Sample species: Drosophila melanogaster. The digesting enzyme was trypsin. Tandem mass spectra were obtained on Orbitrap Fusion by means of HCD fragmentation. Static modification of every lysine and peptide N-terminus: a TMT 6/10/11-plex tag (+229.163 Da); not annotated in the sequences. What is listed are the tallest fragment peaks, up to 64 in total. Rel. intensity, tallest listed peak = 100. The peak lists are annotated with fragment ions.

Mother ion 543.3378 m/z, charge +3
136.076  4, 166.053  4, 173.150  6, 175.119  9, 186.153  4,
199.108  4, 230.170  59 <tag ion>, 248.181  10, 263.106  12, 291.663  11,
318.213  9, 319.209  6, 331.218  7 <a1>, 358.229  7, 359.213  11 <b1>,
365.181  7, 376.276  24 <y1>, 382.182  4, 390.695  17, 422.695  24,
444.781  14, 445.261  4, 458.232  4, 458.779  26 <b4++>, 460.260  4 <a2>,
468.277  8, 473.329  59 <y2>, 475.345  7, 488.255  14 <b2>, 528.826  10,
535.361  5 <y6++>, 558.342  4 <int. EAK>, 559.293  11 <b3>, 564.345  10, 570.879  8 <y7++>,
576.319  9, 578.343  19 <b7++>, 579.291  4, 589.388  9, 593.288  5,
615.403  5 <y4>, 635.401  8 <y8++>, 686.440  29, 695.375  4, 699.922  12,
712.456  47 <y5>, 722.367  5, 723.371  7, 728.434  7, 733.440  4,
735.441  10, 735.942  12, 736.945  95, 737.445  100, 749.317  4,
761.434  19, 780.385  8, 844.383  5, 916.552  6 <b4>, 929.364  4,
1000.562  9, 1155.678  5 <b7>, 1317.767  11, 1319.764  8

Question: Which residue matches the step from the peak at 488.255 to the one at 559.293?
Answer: That is a gap of 71.038, so it matches alanine (A) (residue mass 71.037).

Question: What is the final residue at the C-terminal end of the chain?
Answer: Lysine, i.e. K.

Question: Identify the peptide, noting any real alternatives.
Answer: EEAKPAAPK
Match confidence: 0.99

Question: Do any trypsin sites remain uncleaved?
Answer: Missed sites: 0.

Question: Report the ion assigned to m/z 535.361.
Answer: m/z 535.361 is due to y6++, that is, the last 6 residues (KPAAPK), charge 2+.